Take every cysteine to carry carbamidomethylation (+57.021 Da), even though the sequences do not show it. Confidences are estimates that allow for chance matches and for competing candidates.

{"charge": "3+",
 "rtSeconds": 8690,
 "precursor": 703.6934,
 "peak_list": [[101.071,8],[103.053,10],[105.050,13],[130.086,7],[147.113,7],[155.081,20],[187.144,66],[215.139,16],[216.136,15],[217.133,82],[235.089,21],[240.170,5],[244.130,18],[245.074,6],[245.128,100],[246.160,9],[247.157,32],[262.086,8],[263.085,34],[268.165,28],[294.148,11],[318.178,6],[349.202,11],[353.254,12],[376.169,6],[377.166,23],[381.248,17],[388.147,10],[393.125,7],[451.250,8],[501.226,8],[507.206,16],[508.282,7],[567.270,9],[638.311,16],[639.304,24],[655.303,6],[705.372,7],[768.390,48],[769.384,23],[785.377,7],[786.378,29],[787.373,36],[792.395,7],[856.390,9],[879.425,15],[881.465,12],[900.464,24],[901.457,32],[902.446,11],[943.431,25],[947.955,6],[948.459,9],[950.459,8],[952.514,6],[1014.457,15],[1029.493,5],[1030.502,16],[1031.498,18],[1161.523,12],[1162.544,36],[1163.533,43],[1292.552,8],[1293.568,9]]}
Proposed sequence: TLPGLIGGSADLASSNM[+15.9949]TLM[+15.9949]K
Chance of being right: 90%
Mass error: +4.3 ppm
Bonds covered: 8 of 20
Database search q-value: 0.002
Neutral mass: 2108.058 Da
Ions assigned: 130.09: y1-NH3, 147.11: y1, 187.14: a2, 215.14: b2, 294.15: y2, 508.28: y4, 655.30: y5, 792.40: y7-CH4SO, 856.39: y7, 879.43: y8-CH4SO, 943.43: y8, 947.96: y19²⁺, 948.46: y19²⁺+i, 950.46: y9-CH4SO, 1014.46: y9

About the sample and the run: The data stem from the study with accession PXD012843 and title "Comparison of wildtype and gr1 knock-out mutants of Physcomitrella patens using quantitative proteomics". Source organism: Physcomitrium patens. Conditions of this sample: material: protonema; treatment: high light; time: 1 h; mixed genotypes: wild type background (plastid roGFP2 sensor line) and gr1 knockout. The digestion used trypsin. Acquired on Q Exactive with HCD.